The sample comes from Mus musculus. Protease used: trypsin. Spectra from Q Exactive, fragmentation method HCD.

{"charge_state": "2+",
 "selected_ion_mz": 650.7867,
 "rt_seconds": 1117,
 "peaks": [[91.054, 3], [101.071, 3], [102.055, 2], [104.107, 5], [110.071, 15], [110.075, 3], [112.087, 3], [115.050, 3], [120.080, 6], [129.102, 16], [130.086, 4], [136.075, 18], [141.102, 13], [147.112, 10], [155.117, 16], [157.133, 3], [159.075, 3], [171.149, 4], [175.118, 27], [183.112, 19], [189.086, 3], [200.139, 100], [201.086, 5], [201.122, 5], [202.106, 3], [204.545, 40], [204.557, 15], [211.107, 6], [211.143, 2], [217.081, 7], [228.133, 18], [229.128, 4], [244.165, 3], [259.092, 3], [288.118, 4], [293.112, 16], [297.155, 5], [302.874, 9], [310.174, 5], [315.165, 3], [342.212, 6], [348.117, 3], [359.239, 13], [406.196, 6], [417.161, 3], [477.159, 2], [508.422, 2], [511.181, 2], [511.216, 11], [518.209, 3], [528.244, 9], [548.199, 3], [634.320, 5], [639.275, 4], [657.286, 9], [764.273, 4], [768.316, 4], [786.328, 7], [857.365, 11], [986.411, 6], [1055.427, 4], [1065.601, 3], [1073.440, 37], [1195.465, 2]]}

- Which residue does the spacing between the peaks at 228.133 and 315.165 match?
  Gap: 87.032 | Match: serine (S) | Residue mass: 87.032

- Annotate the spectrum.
  - 147.112: y1
- 310.174: y2
- 528.244: y3
- 657.286: y4
- 786.328: y5
- 857.365: y6
- 986.411: y7
- 1073.440: y8
- 228.133: b2
- 315.165: b3
- 129.102: y1-H2O
- 130.086: y1-NH3
- 511.216: y3-NH3
- 639.275: y4-H2O
- 768.316: y5-H2O
- 1055.427: y8-H2O
- 211.107: b2-NH3
- 297.155: b3-H2O
- 200.139: a2
- 183.112: int IS-H2O
- 189.086: int SE-CO
- 201.086: int EA
- 201.122: int IS
- 217.081: int SE
- 259.092: int EE
- 288.118: int SEA
- 348.117: int EW[+31.9898]
- 417.161: int SEAE
- 477.159: int EEW[+31.9898]
- 511.181: int EW[+31.9898]Y
- 548.199: int AEEW[+31.9898]
- 102.055: imm. E
- 136.075: imm. Y

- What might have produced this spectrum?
  NISEAEEW[+31.9898]YK
Assignment confidence: probable
Alternatives: none in contention